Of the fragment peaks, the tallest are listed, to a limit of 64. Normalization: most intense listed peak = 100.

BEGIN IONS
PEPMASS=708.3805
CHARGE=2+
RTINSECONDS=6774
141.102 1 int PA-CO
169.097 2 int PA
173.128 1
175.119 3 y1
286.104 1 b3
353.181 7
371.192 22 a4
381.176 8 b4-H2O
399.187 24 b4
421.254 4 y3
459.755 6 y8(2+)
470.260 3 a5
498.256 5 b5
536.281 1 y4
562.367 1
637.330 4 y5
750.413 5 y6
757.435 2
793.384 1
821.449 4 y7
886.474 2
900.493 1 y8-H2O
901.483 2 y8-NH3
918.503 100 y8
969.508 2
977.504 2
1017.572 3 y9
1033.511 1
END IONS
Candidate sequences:
  [Gln->pyro-Glu]-QSSLVPALTDFVR: 99%
PTMs: cyclisation to pyroglutamate on the N-terminus | Molecular formula: C64H102N16O20 | Backbone bonds with an ion: 9 of 12 | Measured neutral mass: 1414.746 Da | Order taken from the database: Q1-S3, F11-V12

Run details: The sample is from Homo sapiens. Conditions of this sample: strain: NB4; material: cells; medium: RPMI-1640; method: label-free nanoLC-MS/MS, Q Exactive, Top10 HCD. These are HCD spectra.